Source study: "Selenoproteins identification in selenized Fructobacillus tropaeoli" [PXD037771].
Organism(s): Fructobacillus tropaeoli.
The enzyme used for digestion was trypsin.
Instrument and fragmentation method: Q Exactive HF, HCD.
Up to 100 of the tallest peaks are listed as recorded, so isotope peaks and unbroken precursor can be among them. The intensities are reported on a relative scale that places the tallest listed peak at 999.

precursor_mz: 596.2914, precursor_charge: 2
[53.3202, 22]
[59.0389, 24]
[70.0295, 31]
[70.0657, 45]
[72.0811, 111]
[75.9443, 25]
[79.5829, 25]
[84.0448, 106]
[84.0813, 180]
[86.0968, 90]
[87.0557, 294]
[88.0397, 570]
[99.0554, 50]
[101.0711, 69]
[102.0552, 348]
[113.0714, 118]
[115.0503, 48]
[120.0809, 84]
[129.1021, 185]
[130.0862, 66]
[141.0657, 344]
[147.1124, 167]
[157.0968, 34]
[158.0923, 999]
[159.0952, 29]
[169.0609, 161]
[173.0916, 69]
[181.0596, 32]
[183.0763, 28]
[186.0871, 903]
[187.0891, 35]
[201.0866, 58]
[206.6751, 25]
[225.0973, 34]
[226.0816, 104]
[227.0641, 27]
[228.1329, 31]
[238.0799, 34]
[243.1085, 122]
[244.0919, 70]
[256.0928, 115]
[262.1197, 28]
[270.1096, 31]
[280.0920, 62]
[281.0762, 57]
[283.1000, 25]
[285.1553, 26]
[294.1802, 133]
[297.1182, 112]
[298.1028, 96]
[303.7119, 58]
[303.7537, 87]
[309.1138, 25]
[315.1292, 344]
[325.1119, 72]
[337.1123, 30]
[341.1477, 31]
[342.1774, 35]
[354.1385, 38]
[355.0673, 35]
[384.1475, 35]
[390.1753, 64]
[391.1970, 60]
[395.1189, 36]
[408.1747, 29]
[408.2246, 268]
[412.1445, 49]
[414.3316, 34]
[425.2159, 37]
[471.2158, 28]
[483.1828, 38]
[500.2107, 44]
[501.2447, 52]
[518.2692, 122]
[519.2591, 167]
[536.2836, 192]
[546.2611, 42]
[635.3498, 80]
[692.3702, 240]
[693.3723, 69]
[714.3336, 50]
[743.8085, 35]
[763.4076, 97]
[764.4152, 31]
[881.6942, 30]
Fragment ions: immonium V at 72.0811, immonium E-H2O at 84.0448, immonium K-NH3 at 84.0813, a1 at 87.0557, immonium Q at 101.0711, immonium E at 102.0552, immonium F at 120.0809, y1-H2O at 129.1021, y1-NH3 at 130.0862, y1 at 147.1124, int. GV at 157.0968, a2 at 158.0923, a2 isotope at 159.0952, b2-NH3 at 169.0609, int. AE-CO at 173.0916, int. AE-H2O at 183.0763, b2 at 186.0871, b2 isotope at 187.0891, int. AE at 201.0866, int. EN-H2O at 226.0816, int. VQ at 228.1329, int. QN at 243.1085, int. EN at 244.0919, int. NF at 262.1197, int. GVQ at 285.1553, y2 at 294.1802, b3-H2O at 297.1182, b3-NH3 at 298.1028, b3 at 315.1292, int. VQN at 342.1774, int. QNF at 390.1753, y3-NH3 at 391.1970, y3 at 408.2246, b4-NH3 at 412.1445, b5-NH3 at 483.1828, b5 at 500.2107, y4-H2O at 518.2692, y4-NH3 at 519.2591, y4 at 536.2836, y5 at 635.3498, y6 at 692.3702, y6 isotope at 693.3723, y7 at 763.4076, y7 isotope at 764.4152
Proposed sequence: NAENAGVQNFK [near certain]
Modified residues: none
Formula: C50H78N16O18
Mass error: +0.2 ppm
Intensity explained: 71%
Backbone bonds with an ion: 9 of 10
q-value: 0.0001
Source protein: Gram-positive cocci surface proteins LPxTG domain-containing protein (R53137_KAKDMLNK_01483, A0ABM9N162)
Residues: 1300-1310
Stretches of unproven order: N1-A2